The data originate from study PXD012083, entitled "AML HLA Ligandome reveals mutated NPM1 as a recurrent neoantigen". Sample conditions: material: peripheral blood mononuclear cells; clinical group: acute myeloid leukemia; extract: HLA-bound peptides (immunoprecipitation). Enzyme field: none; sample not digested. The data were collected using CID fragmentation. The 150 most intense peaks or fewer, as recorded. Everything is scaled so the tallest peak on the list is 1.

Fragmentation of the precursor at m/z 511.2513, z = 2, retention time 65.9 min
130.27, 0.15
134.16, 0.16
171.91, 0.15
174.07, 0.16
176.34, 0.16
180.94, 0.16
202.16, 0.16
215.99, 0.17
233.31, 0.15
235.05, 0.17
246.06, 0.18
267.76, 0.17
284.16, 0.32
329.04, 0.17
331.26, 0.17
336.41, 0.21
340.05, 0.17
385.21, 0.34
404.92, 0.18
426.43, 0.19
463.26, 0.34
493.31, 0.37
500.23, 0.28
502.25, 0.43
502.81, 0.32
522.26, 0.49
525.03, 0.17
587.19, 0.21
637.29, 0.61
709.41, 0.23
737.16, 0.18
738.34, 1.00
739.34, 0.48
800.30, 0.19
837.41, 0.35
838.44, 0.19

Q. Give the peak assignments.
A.
738.34,y6
637.29,y5
522.26,y4
739.34,y6 M+1
502.25,precursor-H2O++
837.41,y7
385.21,b4
284.16,b3
500.23,b5

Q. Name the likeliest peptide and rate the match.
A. SPVTDFREA
Conf.: confident, 98%

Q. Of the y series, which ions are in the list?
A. y4, y5, y6 and y7.

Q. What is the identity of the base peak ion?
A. That peak, m/z 738.34, is y6: the last 6 residues (TDFREA), charge 1+.

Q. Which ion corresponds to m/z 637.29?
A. m/z 637.29 is assigned as y5, that is, the last 5 residues (DFREA), charge 1+.

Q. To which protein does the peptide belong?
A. Splicing factor U2AF 35 kDa subunit (U2AF1, Q01081), residues 145 to 153.